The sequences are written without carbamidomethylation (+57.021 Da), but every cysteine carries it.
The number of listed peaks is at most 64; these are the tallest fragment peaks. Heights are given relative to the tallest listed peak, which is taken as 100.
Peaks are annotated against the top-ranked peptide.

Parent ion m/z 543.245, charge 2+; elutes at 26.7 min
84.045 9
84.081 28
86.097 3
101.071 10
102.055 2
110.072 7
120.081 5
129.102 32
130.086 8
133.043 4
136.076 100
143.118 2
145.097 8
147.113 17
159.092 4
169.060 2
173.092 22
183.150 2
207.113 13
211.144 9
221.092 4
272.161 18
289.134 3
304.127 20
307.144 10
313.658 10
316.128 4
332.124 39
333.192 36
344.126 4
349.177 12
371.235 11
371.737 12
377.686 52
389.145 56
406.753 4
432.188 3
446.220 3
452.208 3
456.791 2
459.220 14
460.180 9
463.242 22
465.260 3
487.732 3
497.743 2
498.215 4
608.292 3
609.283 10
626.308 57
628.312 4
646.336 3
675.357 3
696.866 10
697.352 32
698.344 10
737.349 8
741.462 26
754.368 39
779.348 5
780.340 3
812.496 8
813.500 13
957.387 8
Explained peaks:
- y1, 147.11
- y2, 307.14
- y3, 463.24
- y4, 626.31
- y4^2, 313.66
- y5, 697.35
- y5^2, 349.18
- y6, 754.37
- y6^2, 377.69
- y7^2, 459.22
- y8^2, 487.73
- b2, 169.06
- b3, 332.12
- b4, 389.15
- b5, 460.18
- b7, 779.35
- y1-18, 129.10
- y1-17, 130.09
- y2-18, 289.13
- y3-17, 446.22
- y4-17, 609.28
- y6-17, 737.35
- a1, 84.05
- a3, 304.13
- a5, 432.19
- internal GY, 221.09
- imm(K-17), 84.08
- imm(Q), 101.07
- imm(C(cam)), 133.04
- imm(Y), 136.08
Sequence: (-17.03)-QGYGAYRCK, 99%
PTMs: cyclisation to pyroglutamate on the N-terminus
Elemental formula: C47H68N14O14S
Monoisotopic mass: 1084.4760 Da
Intensity explained: 69%
Protein match: Zinc finger protein 462 (ZNF462, Q96JM2)
Precursor neutral mass: 1084.475 Da
Order taken from the database: none

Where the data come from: The sample originates from Homo sapiens. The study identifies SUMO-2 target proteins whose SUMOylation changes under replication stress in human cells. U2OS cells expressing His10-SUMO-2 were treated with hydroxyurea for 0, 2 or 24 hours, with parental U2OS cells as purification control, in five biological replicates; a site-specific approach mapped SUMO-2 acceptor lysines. Conditions of this sample: strain: U2OS; treatment: untreated; time: 0 h; extract: His10-SUMO-2 conjugate purification (denaturing). The protease here was trypsin. Tandem mass spectra were obtained by HCD.